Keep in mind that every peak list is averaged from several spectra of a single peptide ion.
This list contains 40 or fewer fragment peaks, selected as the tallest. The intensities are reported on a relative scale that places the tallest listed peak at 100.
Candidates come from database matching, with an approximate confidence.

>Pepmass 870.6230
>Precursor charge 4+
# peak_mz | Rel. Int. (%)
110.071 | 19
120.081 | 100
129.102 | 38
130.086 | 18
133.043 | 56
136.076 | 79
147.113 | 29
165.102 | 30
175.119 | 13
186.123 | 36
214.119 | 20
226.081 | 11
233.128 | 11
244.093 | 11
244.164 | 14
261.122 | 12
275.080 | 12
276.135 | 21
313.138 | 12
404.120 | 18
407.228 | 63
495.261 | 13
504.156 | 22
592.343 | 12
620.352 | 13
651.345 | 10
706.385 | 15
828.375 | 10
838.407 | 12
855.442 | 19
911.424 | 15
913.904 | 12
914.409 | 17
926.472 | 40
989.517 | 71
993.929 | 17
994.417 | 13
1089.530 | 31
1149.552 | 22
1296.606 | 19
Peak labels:
147.113  y1 +K
407.228  y3 +PY
592.343  y5 +GK
706.385  y6 +N
989.517  y8 +PW
495.261  y8^2+
1149.552  y9 +C(+57.02)
1296.606  y10 +F
828.375  y13^2+ +C(+57.02)AQ
914.409  y15^2+ +GN(+0.98)
994.417  y16^2+ +C(+57.02)
276.135  b2 +FQ
855.442  b7
926.472  b8 +A
1089.530  b9 +Y
129.102  y1-H2O
130.086  y1-NH3
838.407  b7-NH3
186.123  internal-GK
226.081  internal-NE-H2O
233.128  internal-PY-CO
244.093  internal-NE
261.122  internal-PY
275.080  internal-C(+57.02)N
404.120  internal-C(+57.02)NE
110.071  H immonium
120.081  F immonium
133.043  C(cam) immonium
136.076  Y immonium
Leading candidate: FQTLHLDAYC(+57.02)NEC(+57.02)GN(+0.98)C(+57.02)AQFC(+57.02)PWNGKPYK
Probability: 50%
Other contenders: FQTLHLDAYC(+57.02)N(+0.98)EC(+57.02)GNC(+57.02)AQFC(+57.02)PWNGKPYK (50%)
The peaks do not settle the modification site.
From protein: Putative oxidoreductase YgfK (ygfK, Q46811)

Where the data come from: Species sampled: Escherichia coli. The fragments were produced by HCD.